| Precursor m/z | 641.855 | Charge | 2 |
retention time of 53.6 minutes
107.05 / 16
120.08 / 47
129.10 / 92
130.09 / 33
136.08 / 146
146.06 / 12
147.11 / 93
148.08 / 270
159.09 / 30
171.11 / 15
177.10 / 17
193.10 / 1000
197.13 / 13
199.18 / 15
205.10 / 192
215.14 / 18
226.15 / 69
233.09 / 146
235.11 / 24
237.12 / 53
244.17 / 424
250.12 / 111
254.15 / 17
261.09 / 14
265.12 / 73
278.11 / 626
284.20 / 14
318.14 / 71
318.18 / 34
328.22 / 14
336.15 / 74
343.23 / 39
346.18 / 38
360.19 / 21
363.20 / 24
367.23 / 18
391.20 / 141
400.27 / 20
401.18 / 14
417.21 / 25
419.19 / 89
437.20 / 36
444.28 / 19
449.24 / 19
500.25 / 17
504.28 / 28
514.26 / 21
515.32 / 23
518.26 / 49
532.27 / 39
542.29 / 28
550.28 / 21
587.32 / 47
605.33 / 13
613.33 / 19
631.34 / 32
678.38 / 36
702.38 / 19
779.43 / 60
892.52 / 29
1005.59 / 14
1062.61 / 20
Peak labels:
- y1, 147.11
- y2, 244.17
- y3, 343.23
- y4, 444.28
- y5, 515.32
- y6, 678.38
- y7, 779.43
- y8, 892.52
- y9, 1005.59
- y10, 1062.61
- b2, 278.11
- b3, 391.20
- b4, 504.28
- b5, 605.33
- y1-H2O, 129.10
- y1-NH3, 130.09
- y2-H2O, 226.15
- b5-H2O, 587.32
- a1, 193.10
- a2, 250.12
- a3, 363.20
- int. GL, 171.11
- int. VP, 197.13
- int. LT, 215.14
- int. YA, 235.11
- int. TY-CO, 237.12
- int. TY, 265.12
- int. GLL, 284.20
- int. TYA-H2O, 318.14
- int. LLT, 328.22
- int. TYA, 336.15
- int. TYAT, 437.20
- int. LTYA, 449.24
- imm(Y), 136.08
Top hit: [Carbamidomethyl]-YGLLTYATVPK (prob. 90%)
Elemental formula: C61H95N13O17
Matched intensity: 73%
Precursor neutral mass: 1281.695 Da
Order taken from the database: none

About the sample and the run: The sample material stems from Mus musculus. Sample conditions: strain: CD1; material: plasma; extract: heparin-bound fraction; health: normal pancreas. Enzyme: trypsin. Source instrument: Q Exactive.